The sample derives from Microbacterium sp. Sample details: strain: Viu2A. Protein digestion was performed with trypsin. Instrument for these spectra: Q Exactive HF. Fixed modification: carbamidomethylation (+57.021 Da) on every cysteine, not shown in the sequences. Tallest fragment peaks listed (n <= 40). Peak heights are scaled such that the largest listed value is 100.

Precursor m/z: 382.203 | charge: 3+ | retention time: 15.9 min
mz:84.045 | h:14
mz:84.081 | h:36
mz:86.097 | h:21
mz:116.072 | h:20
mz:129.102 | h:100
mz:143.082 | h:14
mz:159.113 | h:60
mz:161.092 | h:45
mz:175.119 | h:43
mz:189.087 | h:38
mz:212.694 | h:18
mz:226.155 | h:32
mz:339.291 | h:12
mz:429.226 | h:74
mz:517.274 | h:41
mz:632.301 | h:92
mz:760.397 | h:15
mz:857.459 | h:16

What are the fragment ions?
- y1 +R, 175.12
- y4 +NID, 517.27
- y5 +D, 632.30
- y6 +K, 760.40
- y7++ +P, 429.23
- b2 +TS, 189.09
- a2, 161.09
- PK internal, 226.16
- imm K-NH3, 84.08
- imm L/I, 86.10

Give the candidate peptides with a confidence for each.
TSVPKDNIDR (confident, 99%)

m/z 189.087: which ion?
That peak, m/z 189.087, is b2: the first 2 residues (TS), charge 1+.